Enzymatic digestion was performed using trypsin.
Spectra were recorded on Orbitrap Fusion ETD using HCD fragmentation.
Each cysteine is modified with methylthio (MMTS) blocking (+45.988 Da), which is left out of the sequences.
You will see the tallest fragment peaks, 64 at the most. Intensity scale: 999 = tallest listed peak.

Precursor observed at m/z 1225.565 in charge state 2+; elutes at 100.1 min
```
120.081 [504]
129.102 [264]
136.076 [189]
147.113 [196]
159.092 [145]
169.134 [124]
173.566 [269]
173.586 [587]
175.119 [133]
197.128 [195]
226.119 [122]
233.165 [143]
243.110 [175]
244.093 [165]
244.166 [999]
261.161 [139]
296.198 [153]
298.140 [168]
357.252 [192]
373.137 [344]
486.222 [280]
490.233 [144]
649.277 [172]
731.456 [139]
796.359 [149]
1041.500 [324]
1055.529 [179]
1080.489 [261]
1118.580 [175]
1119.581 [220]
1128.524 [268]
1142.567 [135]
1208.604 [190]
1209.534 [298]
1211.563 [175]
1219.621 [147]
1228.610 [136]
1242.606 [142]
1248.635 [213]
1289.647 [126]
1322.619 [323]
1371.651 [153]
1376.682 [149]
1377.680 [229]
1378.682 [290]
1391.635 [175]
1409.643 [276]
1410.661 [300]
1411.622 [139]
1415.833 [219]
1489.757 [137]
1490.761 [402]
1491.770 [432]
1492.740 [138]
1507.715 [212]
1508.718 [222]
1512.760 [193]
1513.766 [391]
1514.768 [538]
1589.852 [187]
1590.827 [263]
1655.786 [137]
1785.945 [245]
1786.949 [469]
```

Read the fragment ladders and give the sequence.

The precursor ion at m/z 1225.565 carries charge 2+, so its neutral mass is 2449.115 Da.

y series, read from the C-terminus, starting from water plus a proton (19.018):
y1 147.113: +128.095 = K
y2 244.166: +97.053 = P
y3 357.252: +113.086 = L/I
y? 1041.500: +684.248 = a stretch that the mass alone does not identify
y? 1128.524: +87.024 = S
y? 1507.715: +379.191 = a stretch that the mass alone does not identify
Remaining mass between the last y ion and MH+: 942.41 = a stretch that the mass alone does not identify

The b-ion series, read from the N-terminus, with a start of 1.007 (one proton):
b2 244.093: +243.086 = possibly D + Q, or E + N, or G + W
b3 373.137: +129.044 = E
b4 486.222: +113.085 = L/I
b5 649.277: +163.055 = Y
b6 796.359: +147.082 = F
b8 1080.489: +284.130 = possibly F + H
b9 1209.534: +129.045 = E
b10 1322.619: +113.085 = L/I
b11 1409.643: +87.024 = S

From b 796.359, y 1507.715 and the neutral mass: 147.06 = F
From b 1080.489, y 1507.715 and the neutral mass: 137.07 = H

Combined: [243.086 Da]ELYFFHELS[684.248 Da]LPK. These steps give only the mass of each gap. Any L could be I.

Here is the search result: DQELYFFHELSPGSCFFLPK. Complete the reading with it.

- DQ: calculated 243.086, observed 243.086
- PGSC(mmts)FF: calculated 684.240, observed 684.248
Whole peptide: calculated 2449.112 Da, measured 2449.115.

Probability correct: 99%
Peak identities: 120.081: imm. F, 129.102: y1-H2O, 136.076: imm. Y, 147.113: y1, 244.093: b2, 244.166: y2, 357.252: y3, 373.137: b3, 486.222: b4, 649.277: b5, 796.359: b6, 1041.500: y9, 1080.489: b8, 1128.524: y10, 1209.534: b9, 1322.619: b10, 1391.635: b11-H2O, 1409.643: b11, 1507.715: y13, 1508.718: y13+i